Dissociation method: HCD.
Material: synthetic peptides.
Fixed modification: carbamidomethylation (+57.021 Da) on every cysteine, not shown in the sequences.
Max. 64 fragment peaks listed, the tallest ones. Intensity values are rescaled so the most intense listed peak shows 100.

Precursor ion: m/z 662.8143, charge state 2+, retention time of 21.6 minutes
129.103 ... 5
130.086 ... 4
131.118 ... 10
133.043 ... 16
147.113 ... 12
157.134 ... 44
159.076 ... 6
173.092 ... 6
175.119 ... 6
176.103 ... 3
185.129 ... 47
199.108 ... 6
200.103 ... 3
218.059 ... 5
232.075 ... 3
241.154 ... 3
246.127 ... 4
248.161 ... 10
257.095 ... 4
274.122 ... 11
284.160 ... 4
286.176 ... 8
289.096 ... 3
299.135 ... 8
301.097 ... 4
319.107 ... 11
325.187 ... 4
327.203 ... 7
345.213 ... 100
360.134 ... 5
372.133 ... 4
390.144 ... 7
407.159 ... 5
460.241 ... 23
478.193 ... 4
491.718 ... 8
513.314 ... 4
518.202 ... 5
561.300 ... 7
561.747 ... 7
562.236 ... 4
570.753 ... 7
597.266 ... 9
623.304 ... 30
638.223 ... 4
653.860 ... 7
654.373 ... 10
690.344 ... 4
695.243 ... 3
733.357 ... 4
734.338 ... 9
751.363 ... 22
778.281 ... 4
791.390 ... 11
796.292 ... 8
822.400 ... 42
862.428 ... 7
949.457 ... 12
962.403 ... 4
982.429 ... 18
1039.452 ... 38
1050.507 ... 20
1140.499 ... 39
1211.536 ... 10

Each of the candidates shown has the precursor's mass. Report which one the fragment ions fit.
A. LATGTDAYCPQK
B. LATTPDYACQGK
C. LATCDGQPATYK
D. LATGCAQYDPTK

Option D. b and y ions matched in the spectrum: 9 for A, 7 for B, 7 for C and 15 for D.

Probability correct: 99%
Fragment annotation:
129.10,y1-H2O
130.09,y1-NH3
133.04,C(cam) immonium
147.11,y1
157.13,a2
159.08,TG internal
173.09,AT internal
185.13,b2
199.11,PT internal
200.10,AQ internal
218.06,GC internal
232.08,CA internal
248.16,y2
286.18,b3
289.10,GCA internal
301.10,TGC-H2O internal
319.11,TGC internal
325.19,b4-H2O
327.20,y3-H2O
345.21,y3
360.13,CAQ internal
390.14,ATGC internal
407.16,QYD internal
460.24,y4
478.19,AQYD internal
491.72,y8++
561.75,y10-H2O++
562.24,y10-NH3++
570.75,y10++
597.27,y11-H2O++
623.30,y5
733.36,y6-H2O
734.34,y6-NH3
751.36,y6
822.40,y7
962.40,b9-H2O
982.43,y8
1039.45,y9
1140.50,y10
1211.54,y11